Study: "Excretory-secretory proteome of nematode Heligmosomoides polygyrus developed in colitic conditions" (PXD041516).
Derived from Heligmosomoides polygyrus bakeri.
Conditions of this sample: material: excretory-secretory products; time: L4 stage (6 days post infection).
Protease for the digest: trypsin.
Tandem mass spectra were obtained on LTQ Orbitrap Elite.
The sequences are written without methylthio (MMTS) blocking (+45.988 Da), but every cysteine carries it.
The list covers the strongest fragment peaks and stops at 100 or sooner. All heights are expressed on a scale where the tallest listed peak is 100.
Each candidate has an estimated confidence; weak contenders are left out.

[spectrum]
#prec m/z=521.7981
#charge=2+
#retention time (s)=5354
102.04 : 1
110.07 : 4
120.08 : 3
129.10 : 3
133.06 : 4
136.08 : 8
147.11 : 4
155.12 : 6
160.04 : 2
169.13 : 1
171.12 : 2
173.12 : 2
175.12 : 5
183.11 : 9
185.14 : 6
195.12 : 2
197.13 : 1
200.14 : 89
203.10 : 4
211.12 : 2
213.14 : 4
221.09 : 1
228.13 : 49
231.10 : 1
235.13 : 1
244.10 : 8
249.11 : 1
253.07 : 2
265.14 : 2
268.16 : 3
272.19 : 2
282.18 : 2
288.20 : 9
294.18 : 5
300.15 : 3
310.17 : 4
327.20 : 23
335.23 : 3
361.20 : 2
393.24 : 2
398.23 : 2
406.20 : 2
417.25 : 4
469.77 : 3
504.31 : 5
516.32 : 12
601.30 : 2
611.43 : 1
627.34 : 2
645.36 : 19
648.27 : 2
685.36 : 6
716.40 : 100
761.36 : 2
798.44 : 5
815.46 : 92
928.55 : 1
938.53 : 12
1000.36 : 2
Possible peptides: {"NLVAEVELR": 0.99}
PTMs: none
Precursor mass error: -0.2 ppm
Share of listed intensity explained: 74%
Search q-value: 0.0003
Protein match: DUF4773 domain-containing protein (HPBE_LOCUS9190, A0A3P8C6C6)
Residues: 43-51
Protein's organism: Heligmosomoides polygyrus
Residues whose order the peaks leave open: none
Annotation:
y6 716.40
y7 815.46
a2 200.14
b2 228.13
b3 327.20
y5 645.36
y4 516.32
y2 288.20
y7-17 798.44
y1 175.12
y3 417.25
b3-17 310.17
y5-18 627.34
y8 928.55